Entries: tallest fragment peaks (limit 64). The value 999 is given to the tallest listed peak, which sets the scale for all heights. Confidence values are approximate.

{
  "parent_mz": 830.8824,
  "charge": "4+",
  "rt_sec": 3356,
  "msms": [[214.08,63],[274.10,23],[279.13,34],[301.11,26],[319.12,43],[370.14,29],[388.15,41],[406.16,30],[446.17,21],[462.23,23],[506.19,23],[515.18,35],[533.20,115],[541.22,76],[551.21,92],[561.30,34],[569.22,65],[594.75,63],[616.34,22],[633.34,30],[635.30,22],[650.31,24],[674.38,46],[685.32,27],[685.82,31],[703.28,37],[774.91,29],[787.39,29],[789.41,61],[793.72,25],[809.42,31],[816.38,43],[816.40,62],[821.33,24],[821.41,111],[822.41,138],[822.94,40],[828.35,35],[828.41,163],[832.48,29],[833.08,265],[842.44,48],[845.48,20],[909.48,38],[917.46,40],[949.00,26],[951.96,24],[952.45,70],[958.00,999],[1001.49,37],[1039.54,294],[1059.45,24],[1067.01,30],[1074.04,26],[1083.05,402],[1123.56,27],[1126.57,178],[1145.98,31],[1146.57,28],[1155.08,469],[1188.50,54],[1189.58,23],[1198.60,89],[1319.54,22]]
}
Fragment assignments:
mz,ion
462.23,y4
561.30,y5 +V
674.38,y6 +I
789.41,y7 +D
917.46,y8 +Q
951.96,y17(2+)
1001.49,y18(2+) +V
1067.01,y19(2+) +M
703.28,b6
816.38,b7 +L
1059.45,b9 +DQ
1188.50,b10 +E
594.75,b10(2+)
1319.54,b11 +M
1145.98,b20(2+)
Putative IDs:
* HGMTFELDQEMVANDEDKEALQDIVNNSK (confidence 90%)
Molecular formula: C138H218N38O53S2
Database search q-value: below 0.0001
Observed mass: 3319.500 Da
Order taken from the database: H1-E6, D8-Q9, A13-A20, N26-K29

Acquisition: Organism of origin: Arabidopsis thaliana. Sample details: extract: IgG bead affinity purification, in-gel tryptic digest. Digest: trypsin. Mass spectrometer used: maXis.